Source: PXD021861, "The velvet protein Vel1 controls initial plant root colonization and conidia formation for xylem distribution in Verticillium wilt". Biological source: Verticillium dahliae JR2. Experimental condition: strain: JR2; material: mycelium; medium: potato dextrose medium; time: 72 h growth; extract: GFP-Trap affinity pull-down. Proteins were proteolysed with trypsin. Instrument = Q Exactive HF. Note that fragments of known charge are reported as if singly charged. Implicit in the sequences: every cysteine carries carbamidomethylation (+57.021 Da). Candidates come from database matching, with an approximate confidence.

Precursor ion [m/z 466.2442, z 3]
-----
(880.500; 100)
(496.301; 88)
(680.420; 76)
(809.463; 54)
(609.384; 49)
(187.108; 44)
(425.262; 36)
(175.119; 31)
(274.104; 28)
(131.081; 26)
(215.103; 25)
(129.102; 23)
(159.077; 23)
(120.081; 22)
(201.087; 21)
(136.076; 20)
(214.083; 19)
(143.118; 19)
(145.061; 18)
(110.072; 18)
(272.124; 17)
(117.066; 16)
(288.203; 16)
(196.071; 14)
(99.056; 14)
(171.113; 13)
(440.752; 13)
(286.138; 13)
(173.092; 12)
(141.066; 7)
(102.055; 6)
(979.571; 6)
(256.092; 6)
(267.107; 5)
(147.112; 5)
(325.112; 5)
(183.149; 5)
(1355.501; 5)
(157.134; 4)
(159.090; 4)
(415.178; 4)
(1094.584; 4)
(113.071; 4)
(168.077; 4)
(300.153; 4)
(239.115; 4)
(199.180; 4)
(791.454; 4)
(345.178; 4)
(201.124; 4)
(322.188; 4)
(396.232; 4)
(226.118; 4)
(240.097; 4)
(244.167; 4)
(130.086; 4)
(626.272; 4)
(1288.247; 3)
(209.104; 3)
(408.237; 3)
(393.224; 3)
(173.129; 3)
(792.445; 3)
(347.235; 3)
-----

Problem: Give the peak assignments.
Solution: 175.119 (y1 +R), 288.203 (y2 +L), 425.262 (y3 +H), 496.301 (y4 +A), 609.384 (y5 +L), 680.420 (y6 +A), 809.463 (y7 +E), 880.500 (y8 +A), 440.752 (y8^2+), 979.571 (y9 +V), 145.061 (b2 +GS), 408.237 (y3-17), 791.454 (y7-18), 396.232 (y7-18^2+), 214.083 (b3-18), 117.066 (a2), 131.081 (internal SA-28), 141.066 (internal SA-18), 143.118 (internal VA-28), 159.077 (internal SA), 171.113 (internal VA), 173.092 (internal AE-28), 187.108 (internal DV-28), 201.087 (internal AE), 209.104 (internal AH), 215.103 (internal DV), 256.092 (internal SAD-18), 272.124 (internal AEA), 274.104 (internal SAD), 286.138 (internal ADV), 300.153 (internal VAE), 322.188 (internal LAH), 393.224 (internal ALAH), 102.055 (Imm-E), 110.072 (Imm-H)

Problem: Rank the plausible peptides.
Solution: GSSADVAEALAHLR (confidence 0.99)

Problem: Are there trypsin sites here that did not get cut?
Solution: None were missed.